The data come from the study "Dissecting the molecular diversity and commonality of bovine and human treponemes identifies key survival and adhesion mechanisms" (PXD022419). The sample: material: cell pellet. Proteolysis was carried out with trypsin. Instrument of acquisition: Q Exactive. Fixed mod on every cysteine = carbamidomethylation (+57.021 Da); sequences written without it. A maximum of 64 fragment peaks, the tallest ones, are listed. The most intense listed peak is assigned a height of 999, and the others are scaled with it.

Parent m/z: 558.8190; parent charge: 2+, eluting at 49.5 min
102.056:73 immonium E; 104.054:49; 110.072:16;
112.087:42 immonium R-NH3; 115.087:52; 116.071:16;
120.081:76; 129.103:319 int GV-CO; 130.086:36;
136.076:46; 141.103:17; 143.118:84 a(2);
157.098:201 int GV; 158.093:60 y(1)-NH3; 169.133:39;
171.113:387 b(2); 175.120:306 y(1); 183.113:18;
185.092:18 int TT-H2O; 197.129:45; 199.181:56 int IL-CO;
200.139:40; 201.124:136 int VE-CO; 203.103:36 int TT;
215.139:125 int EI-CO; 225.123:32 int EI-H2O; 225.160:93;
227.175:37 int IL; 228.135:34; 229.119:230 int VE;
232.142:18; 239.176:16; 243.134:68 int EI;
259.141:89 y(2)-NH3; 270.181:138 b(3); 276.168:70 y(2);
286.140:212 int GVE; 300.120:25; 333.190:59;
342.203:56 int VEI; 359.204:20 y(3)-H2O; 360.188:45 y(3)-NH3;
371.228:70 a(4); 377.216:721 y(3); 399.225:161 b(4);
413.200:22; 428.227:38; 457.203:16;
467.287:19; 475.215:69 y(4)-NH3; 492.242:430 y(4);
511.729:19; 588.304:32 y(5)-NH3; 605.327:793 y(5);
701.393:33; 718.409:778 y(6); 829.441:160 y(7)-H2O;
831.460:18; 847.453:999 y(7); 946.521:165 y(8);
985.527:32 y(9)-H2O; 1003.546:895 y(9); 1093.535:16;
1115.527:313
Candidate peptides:
  IGVEILDTTR (confidence 99%)
PTMs: none
Elemental formula: C48H85N13O17
Calculated monoisotopic mass: 1115.6186 Da
Mass error: +4.3 ppm
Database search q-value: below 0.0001
Precursor neutral mass: 1115.623 Da
Residues whose order the peaks leave open: none